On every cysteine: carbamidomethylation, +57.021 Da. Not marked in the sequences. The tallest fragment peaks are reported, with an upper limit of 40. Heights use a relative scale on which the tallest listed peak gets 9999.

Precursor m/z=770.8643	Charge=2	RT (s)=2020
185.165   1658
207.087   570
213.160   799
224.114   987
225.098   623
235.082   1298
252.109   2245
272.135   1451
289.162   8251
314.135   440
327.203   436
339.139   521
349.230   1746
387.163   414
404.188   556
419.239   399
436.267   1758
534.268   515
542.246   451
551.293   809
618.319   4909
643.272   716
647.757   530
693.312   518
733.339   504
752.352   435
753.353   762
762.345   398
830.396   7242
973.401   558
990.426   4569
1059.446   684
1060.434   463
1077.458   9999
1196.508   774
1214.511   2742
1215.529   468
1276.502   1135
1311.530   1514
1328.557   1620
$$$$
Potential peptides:
- VINHSCPDTIDNR (confidence 99%)
Mass error: +2.6 ppm; Neutral mass: 1539.714 Da; Order not shown by the fragments: V1-I2, T9-I10, N12-R13
Peak annotations: {"y9": 1077.46, "y2": 289.16, "y7": 830.40, "y5": 618.32, "y8": 990.43, "y10": 1214.51, "int. NH": 252.11, "a2": 185.17, "y11": 1328.56, "y11-17": 1311.53, "y2-17": 272.14, "int. NH-28": 224.11, "b5": 551.29, "b2": 213.16, "y10-18": 1196.51, "y9-18": 1059.45, "int. HS": 225.10, "int. HS-18": 207.09, "y8-17": 973.40, "y3": 404.19, "int. NHS": 339.14, "b6-18": 693.31, "b5-17": 534.27, "y6": 733.34, "y9-17": 1060.43, "int. PDTID": 542.25, "int. PDT": 314.14, "b3": 327.20, "y3-17": 387.16, "prec-17^2": 762.35}

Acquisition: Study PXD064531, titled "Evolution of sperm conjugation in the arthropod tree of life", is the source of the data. The proteins were cleaved with trypsin. Which instrument? Orbitrap Fusion Lumos.